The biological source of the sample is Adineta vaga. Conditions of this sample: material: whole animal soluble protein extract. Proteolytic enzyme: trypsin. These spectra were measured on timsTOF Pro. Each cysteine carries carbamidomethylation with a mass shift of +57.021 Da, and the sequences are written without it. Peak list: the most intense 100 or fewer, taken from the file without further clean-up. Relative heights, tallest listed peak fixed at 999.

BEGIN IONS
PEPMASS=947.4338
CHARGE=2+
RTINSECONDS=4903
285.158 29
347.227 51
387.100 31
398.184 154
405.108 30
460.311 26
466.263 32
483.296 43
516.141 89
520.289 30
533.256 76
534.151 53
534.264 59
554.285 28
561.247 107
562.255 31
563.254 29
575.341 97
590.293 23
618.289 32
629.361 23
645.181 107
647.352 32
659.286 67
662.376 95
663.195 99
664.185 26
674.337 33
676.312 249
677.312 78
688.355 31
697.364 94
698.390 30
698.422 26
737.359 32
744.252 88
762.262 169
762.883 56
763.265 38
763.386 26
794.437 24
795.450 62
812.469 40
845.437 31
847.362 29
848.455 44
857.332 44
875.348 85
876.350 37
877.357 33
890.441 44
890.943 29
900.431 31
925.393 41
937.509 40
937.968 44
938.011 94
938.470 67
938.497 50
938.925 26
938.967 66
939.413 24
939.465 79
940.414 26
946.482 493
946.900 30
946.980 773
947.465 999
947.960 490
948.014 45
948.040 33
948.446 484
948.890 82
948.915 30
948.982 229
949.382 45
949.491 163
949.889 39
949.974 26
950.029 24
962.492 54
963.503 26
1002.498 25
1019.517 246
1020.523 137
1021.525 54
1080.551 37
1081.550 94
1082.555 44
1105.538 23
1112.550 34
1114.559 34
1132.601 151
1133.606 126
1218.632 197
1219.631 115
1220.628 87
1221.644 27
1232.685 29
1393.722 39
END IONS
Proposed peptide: ECDEEVLGNWSDILSK
Assignment confidence: 0.99
Alternative assignments: none
Modified residues: only the fixed ones
Elemental formula: C80H124N20O31S
Monoisotopic mass: 1892.8462 Da
Intensity explained: 23%
Bond coverage: 11 of 15
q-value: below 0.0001
Observed mass: 1892.853 Da
Order taken from the database: E1-D3, L14-K16
Fragment matches: [(347.23, "y3"), (460.31, "y4"), (575.34, "y5"), (662.38, "y6"), (848.46, "y7"), (962.49, "y8"), (1019.52, "y9"), (1132.60, "y10"), (405.11, "b3"), (534.15, "b4"), (663.20, "b5"), (762.26, "b6"), (875.35, "b7"), (1002.50, "y9-NH3"), (387.10, "b3-H2O"), (516.14, "b4-H2O"), (645.18, "b5-H2O"), (744.25, "b6-H2O"), (857.33, "b7-H2O"), (938.93, "parent-NH3^2"), (285.16, "int. LGN"), (763.27, "b6 iso1"), (876.35, "b7 iso1"), (877.36, "b7 iso2"), (963.50, "y8 iso1"), (1020.52, "y9 iso1"), (1021.53, "y9 iso2"), (1133.61, "y10 iso1")]